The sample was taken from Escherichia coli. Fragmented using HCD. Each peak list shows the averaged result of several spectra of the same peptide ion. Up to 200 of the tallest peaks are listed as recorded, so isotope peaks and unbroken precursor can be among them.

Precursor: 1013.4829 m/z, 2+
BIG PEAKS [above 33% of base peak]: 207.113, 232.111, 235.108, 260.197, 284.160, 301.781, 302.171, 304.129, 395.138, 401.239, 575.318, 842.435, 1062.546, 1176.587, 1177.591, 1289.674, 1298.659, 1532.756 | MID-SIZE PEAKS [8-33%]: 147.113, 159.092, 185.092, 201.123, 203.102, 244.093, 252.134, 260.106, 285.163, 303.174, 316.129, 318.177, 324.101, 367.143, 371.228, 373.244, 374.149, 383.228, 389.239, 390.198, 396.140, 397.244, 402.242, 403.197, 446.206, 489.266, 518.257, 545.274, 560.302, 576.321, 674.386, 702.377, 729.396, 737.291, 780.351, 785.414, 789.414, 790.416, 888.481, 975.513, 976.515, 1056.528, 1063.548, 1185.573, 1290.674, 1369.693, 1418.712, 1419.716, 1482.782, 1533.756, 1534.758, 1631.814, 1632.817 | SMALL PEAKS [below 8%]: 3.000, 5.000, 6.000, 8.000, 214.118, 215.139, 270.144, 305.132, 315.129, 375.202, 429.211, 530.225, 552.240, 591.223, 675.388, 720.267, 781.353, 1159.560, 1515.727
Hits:
1) AYC[Carbamidomethyl]VNELNSSVDVWELK - secure, 99%
PTMs: carbamidomethylation on C3
Monoisotopic mass: 2024.9513 Da
Share of listed intensity explained: 56%
Bond coverage: 15 of 16
Order taken from the database: A1-Y2
Fragment ions:
| m/z | ion |
|---|---|
| 147.113 | y1+ |
| 159.092 | imm(W) |
| 207.113 | a2+ |
| 214.118 | int. VN |
| 232.111 | int. C[Carbamidomethyl]V-CO |
| 235.108 | b2+ |
| 244.093 | int. NE |
| 260.106 | int. C[Carbamidomethyl]V |
| 260.197 | y2+ |
| 316.129 | int. WE |
| 324.101 | int. YC[Carbamidomethyl] |
| 367.143 | a3+ |
| 371.228 | y3-H2O+ |
| 374.149 | int. C[Carbamidomethyl]VN |
| 389.239 | y3+ |
| 395.138 | b3+ |
| 396.140 | b3+ M+1 |
| 429.211 | int. WEL |
| 530.225 | int. DVWE |
| 575.318 | y4+ |
| 576.321 | y4+ M+1 |
| 591.223 | b5-NH3+ |
| 674.386 | y5+ |
| 675.388 | y5+ M+1 |
| 720.267 | b6-NH3+ |
| 737.291 | b6+ |
| 789.414 | y6+ |
| 790.416 | y6+ M+1 |
| 888.481 | y7+ |
| 975.513 | y8+ |
| 976.515 | y8+ M+1 |
| 1062.546 | y9+ |
| 1063.548 | y9+ M+1 |
| 1159.560 | y10-NH3+ |
| 1176.587 | y10+ |
| 1177.591 | y10+ M+1 |
| 1289.674 | y11+ |
| 1290.674 | y11+ M+1 |
| 1418.712 | y12+ |
| 1419.716 | y12+ M+1 |
| 1515.727 | y13-NH3+ |
| 1532.756 | y13+ |
| 1533.756 | y13+ M+1 |
| 1534.758 | y13+ M+2 |
| 1631.814 | y14+ |
| 1632.817 | y14+ M+1 |